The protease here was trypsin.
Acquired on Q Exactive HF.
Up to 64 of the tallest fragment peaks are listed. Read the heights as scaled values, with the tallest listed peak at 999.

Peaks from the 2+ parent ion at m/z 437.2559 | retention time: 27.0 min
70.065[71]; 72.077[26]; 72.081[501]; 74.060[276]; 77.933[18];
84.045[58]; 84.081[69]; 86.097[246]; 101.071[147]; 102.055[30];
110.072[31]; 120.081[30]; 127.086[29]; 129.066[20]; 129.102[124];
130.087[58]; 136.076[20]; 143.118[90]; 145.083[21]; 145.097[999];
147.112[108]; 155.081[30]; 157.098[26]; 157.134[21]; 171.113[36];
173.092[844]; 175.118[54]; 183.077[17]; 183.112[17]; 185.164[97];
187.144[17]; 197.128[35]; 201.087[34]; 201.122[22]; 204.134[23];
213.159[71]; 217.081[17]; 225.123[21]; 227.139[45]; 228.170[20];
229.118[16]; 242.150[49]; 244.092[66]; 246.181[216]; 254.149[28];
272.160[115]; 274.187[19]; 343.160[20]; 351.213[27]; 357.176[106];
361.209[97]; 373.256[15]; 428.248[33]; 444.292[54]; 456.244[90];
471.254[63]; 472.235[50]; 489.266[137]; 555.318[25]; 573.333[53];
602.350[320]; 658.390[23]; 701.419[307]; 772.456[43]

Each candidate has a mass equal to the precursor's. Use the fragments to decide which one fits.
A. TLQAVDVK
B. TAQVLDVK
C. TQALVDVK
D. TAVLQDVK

TAVLQDVK, choice D. Ion types: b and y; matched: 4 for A, 7 for B, 4 for C and 10 for D.

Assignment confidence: near certain
Assignments:
Imm-V	72.08
a1	74.06
Imm-Q-NH3	84.05
Imm-K-NH3	84.08
Imm-L/I	86.10
Imm-Q	101.07
y1-H2O	129.10
y1-NH3	130.09
int AV-CO	143.12
a2	145.10
y1	147.11
b2-H2O	155.08
int AV	171.11
b2	173.09
int VL-CO	185.16
int VL	213.16
y2-H2O	228.17
int LQ	242.15
int QD	244.09
y2	246.18
b3-H2O	254.15
b3	272.16
int QDV	343.16
y6++	351.21
int LQD	357.18
y3	361.21
parent-H2O++	428.25
int VLQD	456.24
y4-H2O	471.25
y4-NH3	472.24
y4	489.27
y5	602.35
y6	701.42
y7	772.46